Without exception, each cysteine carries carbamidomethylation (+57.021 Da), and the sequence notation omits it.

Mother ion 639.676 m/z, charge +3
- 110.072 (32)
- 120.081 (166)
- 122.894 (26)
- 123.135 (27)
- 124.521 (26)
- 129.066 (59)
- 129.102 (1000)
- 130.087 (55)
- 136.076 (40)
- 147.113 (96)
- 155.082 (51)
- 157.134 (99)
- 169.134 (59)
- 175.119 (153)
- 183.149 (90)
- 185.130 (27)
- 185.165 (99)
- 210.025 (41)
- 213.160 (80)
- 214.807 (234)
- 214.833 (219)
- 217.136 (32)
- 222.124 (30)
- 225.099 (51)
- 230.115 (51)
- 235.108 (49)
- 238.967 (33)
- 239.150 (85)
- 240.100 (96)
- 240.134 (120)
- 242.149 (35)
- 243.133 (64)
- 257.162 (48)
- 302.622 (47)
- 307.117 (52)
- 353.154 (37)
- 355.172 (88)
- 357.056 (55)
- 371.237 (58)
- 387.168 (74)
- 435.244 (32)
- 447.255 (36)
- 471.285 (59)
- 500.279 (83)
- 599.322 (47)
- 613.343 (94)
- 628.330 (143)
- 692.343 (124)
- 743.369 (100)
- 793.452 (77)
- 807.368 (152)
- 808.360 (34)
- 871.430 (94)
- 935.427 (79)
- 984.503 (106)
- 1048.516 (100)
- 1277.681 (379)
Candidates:
  KQELEKLLQDQELM[+15.9949]R (confidence 99%)
Chemical formula: C81H141N23O28S
Cleavages seen: 8 of 14
From protein: V-type proton ATPase subunit C (VatpC, C6ZDC2)
Location: 268-282
Neutral mass: 1916.006 Da
Order taken from the database: K1-Q2, E3-E5, K6-L7, Q11-E12, L13-M14
Peak identities:
- 175.12: y1
- 239.15: b2-H2O
- 240.13: b2-NH3
- 257.16: b2
- 435.24: y3
- 613.34: b10(2+)
- 628.33: b5
- 692.34: y5
- 743.37: y6-CH4SO
- 807.37: y6
- 871.43: y7-CH4SO
- 935.43: y7
- 1048.52: y8

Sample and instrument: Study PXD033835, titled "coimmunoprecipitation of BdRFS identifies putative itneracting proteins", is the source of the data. The origin of the sample is Brachypodium distachyon. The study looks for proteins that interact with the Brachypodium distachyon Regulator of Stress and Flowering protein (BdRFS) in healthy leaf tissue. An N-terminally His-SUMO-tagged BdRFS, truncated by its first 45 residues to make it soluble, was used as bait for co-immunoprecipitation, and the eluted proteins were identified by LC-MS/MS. The sample: material: leaf; health: healthy; extract: co-immunoprecipitation eluate, in-gel trypsin digest. The digest was prepared with trypsin. Analysis was carried out on Q Exactive HF. These are deconvoluted peaks, so an ion of higher charge, the precursor included, can appear at its 1+ m/z.